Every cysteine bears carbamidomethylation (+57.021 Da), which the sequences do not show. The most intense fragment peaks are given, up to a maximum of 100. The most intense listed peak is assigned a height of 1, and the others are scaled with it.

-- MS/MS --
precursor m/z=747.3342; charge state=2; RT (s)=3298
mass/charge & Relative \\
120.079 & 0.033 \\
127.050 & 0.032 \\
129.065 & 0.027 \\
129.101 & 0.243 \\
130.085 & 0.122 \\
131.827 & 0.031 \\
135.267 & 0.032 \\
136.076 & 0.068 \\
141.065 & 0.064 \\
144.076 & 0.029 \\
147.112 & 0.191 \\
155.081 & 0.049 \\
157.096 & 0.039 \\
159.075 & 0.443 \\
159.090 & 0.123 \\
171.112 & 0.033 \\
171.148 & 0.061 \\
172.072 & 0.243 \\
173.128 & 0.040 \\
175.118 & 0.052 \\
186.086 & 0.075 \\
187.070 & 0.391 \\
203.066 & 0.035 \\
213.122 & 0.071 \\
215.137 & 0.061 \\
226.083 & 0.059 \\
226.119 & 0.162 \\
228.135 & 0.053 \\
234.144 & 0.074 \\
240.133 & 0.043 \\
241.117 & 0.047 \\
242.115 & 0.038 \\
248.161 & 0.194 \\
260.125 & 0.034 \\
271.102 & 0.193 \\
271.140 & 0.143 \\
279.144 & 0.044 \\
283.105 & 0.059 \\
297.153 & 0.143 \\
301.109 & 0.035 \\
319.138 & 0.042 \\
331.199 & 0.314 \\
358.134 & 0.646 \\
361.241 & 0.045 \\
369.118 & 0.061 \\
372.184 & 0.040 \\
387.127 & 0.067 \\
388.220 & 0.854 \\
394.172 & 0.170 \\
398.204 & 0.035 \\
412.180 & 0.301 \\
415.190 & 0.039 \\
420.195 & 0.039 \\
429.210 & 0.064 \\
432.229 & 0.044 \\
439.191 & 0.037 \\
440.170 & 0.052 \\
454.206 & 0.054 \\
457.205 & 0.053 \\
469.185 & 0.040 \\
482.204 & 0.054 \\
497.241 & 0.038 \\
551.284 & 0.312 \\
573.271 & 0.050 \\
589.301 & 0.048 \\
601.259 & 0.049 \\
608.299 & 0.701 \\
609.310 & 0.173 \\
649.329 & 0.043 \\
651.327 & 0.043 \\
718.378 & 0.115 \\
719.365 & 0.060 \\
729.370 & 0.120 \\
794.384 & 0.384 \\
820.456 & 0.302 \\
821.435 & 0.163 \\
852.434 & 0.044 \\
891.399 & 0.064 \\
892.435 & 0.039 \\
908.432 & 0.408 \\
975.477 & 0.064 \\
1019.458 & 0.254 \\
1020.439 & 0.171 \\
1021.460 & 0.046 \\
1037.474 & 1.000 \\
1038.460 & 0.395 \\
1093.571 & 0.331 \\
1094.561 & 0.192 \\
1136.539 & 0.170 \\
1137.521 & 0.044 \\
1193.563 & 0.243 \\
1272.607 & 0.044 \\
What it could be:
1. DANGVENWGYGPSK	0.99
Mods: none | Formula: C65H92N18O23 | Calculated mass: 1492.6583 Da | Mass error: -3.0 ppm | Matched intensity: 62% | Cleavages seen: 12 of 13 | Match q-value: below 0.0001 | Species: Saccharomyces cerevisiae | Precursor neutral mass: 1492.654 Da
Fragment matches:
y(1)-H2O	129.10
y(1)-NH3	130.09
imm(Y)	136.08
int NG-CO	144.08
y(1)	147.11
int GP	155.08
int GV	157.10
a(2)	159.08
imm(W)	159.09
int NG	172.07
int AN	186.09
b(2)	187.07
y(2)	234.14
int GPS	242.12
int NGV	271.14
b(3)-H2O	283.11
b(3)	301.11
y(3)	331.20
b(4)	358.13
y(4)	388.22
a(5)	429.21
b(5)-H2O	439.19
b(5)-NH3	440.17
b(5)	457.21
y(5)	551.28
y(6)	608.30
y(7)	794.38
y(8)-NH3	891.40
y(8)	908.43
y(9)-H2O	1019.46
y(9)-NH3	1020.44
y(9)	1037.47
y(10)	1136.54
y(11)	1193.56

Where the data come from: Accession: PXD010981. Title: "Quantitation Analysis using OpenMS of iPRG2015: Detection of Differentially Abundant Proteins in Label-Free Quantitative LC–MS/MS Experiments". The biological material was derived from Saccharomyces cerevisiae. Conditions of this sample: strain: S288c (ATCC 204508); material: tryptic digest of whole cells with spiked-in protein digests; spike-in mixture: sample 1. Digested with trypsin. Instrument: Q Exactive; fragmentation: HCD.